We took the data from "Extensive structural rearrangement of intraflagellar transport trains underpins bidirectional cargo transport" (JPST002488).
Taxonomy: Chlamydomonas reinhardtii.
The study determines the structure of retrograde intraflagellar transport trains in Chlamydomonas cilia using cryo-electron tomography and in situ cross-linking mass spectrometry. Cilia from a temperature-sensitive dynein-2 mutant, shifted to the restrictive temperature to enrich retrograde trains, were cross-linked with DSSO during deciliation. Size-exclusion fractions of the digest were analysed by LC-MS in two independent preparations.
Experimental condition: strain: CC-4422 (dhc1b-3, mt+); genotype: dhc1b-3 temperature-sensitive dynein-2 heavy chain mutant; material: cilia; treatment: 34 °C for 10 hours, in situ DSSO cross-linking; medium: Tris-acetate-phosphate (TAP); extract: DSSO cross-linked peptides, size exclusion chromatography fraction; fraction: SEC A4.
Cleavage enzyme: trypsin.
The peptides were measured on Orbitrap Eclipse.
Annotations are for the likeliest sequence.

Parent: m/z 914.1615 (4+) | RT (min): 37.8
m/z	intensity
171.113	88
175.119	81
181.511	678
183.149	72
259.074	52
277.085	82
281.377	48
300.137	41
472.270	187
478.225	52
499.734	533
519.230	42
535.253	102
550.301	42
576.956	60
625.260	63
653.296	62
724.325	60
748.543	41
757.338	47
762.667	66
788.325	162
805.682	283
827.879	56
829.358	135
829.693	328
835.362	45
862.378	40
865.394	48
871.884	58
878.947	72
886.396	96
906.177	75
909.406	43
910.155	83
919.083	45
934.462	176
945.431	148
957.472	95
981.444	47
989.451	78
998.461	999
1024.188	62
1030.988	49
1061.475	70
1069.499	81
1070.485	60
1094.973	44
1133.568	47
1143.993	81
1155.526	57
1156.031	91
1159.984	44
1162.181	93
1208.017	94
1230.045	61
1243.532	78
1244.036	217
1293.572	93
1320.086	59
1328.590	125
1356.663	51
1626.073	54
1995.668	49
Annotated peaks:
b2 171.11
y1 175.12
int PAM 300.14
y4 478.23
y8²⁺ 499.73
y9²⁺ 535.25
y5 625.26
y6-CH4SO 724.33
y6 788.33
b23³⁺ 862.38
y8-CH4SO 934.46
b9 945.43
y25³⁺ 989.45
y8 998.46
y9 1069.50
b24-NH3²⁺ 1320.09
b24²⁺ 1328.59
Candidates, best first:
1. AVPAMSMAWLHKDSPMAYASYM[Oxidation]EAPLYM[Oxidation]TSDR - 40%
2. AVPAMSMAWLHKDSPM[Oxidation]AYASYMEAPLYM[Oxidation]TSDR - 35%
3. AVPAM[Oxidation]SMAWLHKDSPMAYASYMEAPLYM[Oxidation]TSDR - 10%
4. AVPAMSM[Oxidation]AWLHKDSPMAYASYMEAPLYM[Oxidation]TSDR - 5%
Precursor neutral mass: 3652.617 Da